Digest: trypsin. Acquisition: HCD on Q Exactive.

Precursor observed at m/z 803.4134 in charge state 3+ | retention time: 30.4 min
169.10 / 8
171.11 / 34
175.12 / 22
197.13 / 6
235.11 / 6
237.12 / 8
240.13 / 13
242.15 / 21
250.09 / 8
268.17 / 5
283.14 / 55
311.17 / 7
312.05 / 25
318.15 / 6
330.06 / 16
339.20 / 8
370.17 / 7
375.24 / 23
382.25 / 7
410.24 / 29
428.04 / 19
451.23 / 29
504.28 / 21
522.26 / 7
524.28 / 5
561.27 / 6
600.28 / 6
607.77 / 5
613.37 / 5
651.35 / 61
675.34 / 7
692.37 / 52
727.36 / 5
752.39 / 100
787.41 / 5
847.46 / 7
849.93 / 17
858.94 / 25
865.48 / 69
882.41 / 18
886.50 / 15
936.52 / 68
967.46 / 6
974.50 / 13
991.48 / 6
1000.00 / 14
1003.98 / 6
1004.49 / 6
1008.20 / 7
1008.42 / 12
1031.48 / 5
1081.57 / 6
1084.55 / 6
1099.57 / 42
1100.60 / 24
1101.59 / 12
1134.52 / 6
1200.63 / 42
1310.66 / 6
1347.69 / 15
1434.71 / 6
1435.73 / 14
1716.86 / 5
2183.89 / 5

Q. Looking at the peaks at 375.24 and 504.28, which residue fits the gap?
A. For a gap of 129.04, the match is glutamate (E), with residue mass 129.04.

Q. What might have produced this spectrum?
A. VAAPAPGQPGQSFTYALTFESLR
Confidence: 0.99
Not ruled out: -

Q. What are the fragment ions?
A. y1+ at 175.12; y3+ at 375.24; y4+ at 504.28; y5+ at 651.35; y6+ at 752.39; y7+ at 865.48; y8+ at 936.52; y9+ at 1099.57; y10+ at 1200.63; y11+ at 1347.69; y12+ at 1434.71; y15+ at 1716.86; y15++ at 858.94; y18++ at 1000.00; b2+ at 171.11; b3+ at 242.15; b4+ at 339.20; b5+ at 410.24; b8+ at 692.37; b11+ at 974.50; y7-H2O+ at 847.46; y9-H2O+ at 1081.57; y15-H2O++ at 849.93; y18-NH3++ at 991.48; b8-NH3+ at 675.34; a5+ at 382.25; int(AP) at 169.10; int(SF) at 235.11; int(AAP) at 240.13; int(PGQ) at 283.14; int(AAPA) at 311.17; int(PGQS) at 370.17; int(PAPGQ) at 451.23